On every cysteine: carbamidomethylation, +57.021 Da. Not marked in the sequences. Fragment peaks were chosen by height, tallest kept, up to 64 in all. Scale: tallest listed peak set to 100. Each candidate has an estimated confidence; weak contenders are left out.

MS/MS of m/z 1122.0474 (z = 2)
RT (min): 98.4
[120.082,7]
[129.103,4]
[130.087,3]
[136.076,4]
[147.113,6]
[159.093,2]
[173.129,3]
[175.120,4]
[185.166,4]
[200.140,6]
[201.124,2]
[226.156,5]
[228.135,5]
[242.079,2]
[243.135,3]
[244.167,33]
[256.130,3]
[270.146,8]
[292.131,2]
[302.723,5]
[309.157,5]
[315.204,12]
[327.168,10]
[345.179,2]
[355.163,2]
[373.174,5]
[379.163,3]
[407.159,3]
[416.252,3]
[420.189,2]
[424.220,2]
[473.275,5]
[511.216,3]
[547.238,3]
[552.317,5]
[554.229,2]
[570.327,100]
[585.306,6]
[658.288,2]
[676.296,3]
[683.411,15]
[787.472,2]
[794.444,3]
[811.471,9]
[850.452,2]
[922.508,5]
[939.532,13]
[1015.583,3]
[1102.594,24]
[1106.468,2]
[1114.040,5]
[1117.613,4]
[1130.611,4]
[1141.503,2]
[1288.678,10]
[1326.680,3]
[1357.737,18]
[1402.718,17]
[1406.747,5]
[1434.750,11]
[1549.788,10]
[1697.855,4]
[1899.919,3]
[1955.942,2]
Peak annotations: 147.11 is y1, 244.17 is y2, 315.20 is y3, 416.25 is y4, 473.28 is y5, 570.33 is y6, 683.41 is y7, 811.47 is y8, 939.53 is y9, 1102.59 is y10, 1288.68 is y11, 1141.50 is b9, 129.10 is y1-H2O, 130.09 is y1-NH3, 226.16 is y2-H2O, 552.32 is y6-H2O, 794.44 is y8-NH3, 922.51 is y9-NH3, 1955.94 is y17-NH3, 256.13 is internal PGT, 270.15 is internal TAP, 292.13 is internal YQ, 327.17 is internal PGTA, 373.17 is internal IGSN(+0.98), 420.19 is internal YQQ, 424.22 is internal PGTAP, 136.08 is imm Y, 159.09 is imm W
Best candidate: (+43.01)-NIGSN(+0.98)YVYWYQQLPGTAPK, probability 50% or (+43.01)-N(+0.98)IGSNYVYWYQQLPGTAPK, probability 45%
Source protein: Immunoglobulin lambda variable 1-47 (IGLV1-47, P01700) | Taxon: Homo sapiens | Observed mass: 2242.080 Da

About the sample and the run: Sample organism: Homo sapiens. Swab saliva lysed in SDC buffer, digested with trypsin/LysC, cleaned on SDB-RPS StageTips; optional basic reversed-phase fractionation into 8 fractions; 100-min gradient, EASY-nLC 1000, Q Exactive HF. The sample: material: saliva; clinical group: healthy. Note that fragmentation was by HCD.